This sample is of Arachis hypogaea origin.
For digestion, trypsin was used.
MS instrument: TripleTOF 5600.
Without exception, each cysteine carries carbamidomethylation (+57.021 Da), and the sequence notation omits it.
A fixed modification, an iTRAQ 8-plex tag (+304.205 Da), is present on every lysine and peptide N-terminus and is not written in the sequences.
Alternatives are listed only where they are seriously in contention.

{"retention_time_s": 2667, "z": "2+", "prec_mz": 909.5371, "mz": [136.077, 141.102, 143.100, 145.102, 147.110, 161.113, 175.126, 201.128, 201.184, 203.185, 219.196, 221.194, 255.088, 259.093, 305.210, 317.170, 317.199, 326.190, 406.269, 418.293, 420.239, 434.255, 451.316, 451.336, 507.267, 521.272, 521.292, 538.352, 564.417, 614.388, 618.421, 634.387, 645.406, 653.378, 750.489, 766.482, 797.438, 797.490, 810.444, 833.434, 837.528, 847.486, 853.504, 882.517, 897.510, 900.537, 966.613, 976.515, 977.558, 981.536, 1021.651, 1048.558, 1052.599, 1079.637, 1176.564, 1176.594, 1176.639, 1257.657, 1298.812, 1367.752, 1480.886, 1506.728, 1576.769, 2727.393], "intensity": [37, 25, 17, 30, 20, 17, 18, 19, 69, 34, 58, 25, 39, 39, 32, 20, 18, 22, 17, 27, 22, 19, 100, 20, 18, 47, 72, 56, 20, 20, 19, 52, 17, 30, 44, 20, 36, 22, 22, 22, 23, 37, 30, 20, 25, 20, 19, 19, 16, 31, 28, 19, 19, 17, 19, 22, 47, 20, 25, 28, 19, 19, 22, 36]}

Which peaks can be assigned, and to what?
imm(Y) (136.08), b1 (406.27), y1 (451.32), b2 (521.29), y2 (564.42), b3 (634.39), y3 (750.49), b4 (797.44), y4 (837.53), parent-H2O²⁺ (900.54), y6 (1021.65), b9 (1367.75)

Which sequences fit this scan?
TDLYIASWLK - 98%

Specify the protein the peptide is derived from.
NADP-dependent oxidoreductase domain-containing protein (Ahy_B02g059389, A0A445AGM3), residues 122 to 131; number of other genes with the same peptide: 1.